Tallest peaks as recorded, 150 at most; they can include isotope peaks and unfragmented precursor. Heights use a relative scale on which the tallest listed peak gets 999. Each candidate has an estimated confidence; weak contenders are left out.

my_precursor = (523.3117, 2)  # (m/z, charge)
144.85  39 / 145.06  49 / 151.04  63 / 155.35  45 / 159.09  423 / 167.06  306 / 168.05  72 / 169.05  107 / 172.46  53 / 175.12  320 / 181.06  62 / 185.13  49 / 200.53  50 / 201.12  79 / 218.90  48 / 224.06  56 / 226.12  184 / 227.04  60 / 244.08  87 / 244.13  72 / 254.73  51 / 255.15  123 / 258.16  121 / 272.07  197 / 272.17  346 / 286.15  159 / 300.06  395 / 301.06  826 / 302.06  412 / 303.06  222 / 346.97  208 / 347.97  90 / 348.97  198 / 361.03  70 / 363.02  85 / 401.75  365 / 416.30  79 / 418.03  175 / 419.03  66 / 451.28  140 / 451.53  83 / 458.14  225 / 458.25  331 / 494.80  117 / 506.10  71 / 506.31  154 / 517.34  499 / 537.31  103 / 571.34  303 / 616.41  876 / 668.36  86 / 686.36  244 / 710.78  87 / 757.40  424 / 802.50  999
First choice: GSVWVTLKR
Confidence: very strong, 99%
Alternatives: n/a
PTMs: none; Theoretical neutral mass: 1044.6080 Da; Precursor error: +0.8 ppm; Share of listed intensity explained: 37%; Cleavages seen: 7 of 8; Species: Arabidopsis thaliana
Peaks accounted for: 145.06 -> b2, 159.09 -> Imm-W, 175.12 -> y1, 226.12 -> b3-H2O, 244.13 -> b3, 401.75 -> y6++, 416.30 -> y3, 451.28 -> y7++, 494.80 -> y8++, 517.34 -> y4, 616.41 -> y5, 802.50 -> y6

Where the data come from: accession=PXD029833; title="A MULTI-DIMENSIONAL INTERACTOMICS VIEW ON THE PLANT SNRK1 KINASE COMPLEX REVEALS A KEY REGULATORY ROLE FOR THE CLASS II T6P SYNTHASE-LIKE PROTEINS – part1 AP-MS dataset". The sample was sourced from Arabidopsis thaliana. The proteins underwent trypsin digestion.